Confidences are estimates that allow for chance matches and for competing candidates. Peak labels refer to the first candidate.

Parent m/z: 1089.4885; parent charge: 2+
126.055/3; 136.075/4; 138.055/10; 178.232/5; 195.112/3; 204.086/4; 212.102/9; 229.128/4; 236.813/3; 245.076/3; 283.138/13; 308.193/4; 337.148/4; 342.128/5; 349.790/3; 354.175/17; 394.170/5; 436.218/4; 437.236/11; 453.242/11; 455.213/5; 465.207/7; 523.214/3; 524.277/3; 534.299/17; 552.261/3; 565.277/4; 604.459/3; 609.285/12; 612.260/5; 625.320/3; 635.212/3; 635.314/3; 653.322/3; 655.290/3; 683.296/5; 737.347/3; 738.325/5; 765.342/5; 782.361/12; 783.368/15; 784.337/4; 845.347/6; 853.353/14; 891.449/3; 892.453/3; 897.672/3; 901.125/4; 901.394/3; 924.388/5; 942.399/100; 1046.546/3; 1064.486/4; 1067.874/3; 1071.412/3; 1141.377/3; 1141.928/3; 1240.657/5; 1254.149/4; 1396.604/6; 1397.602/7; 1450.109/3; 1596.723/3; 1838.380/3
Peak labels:
mz,ion
635.21,y6
845.35,y8 +PL
942.40,y9 +P
1396.60,y13
612.26,b6
683.30,b7 +A
782.36,b8 +V
924.39,y9-H2O
523.21,b5-H2O
765.34,b8-NH3
283.14,int. PNA
308.19,int. IPP
342.13,int. PDE
354.18,int. PNAA
437.24,int. EIPP
453.24,int. PNAAV
455.21,int. PDEI
552.26,int. PDEIP
609.29,int. PPLEGD
1397.60,y13 13C
Sequence: AEEPNAAVPDEIPPLEGDEDA
Match confidence: very likely
Runners-up: none
Mods: none | Formula: C92H140N22O39 | Share of listed intensity explained: 54% | Backbone bonds with an ion: 6 of 20 | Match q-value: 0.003 | Source protein: Heat shock protein HSP 90-beta (HSP90AB1, P08238) | Protein positions: 697-717 | Organism: Homo sapiens | Order not fixed by the main ion series: A1-A6, P9-I12, P14-L15, E16-A21

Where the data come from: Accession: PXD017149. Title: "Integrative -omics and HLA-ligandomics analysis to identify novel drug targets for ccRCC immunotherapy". Taxonomy: Homo sapiens. HLA class I (W6/32) and class II (Tü39, L243) peptide complexes immunoaffinity purified from tissue; peptides analysed by reversed-phase nanoLC-MS/MS on LTQ Orbitrap, five technical replicates per sample; Proteome Discoverer search, unspecific cleavage, 5% FDR. Conditions of this sample: material: tumor tissue; clinical group: clear cell renal cell carcinoma; extract: HLA class II peptides (Tü39 and L243 immunoprecipitation). Digestion protocol: none (no protease). Instrument used: LTQ Orbitrap. Fragmentation used: HCD.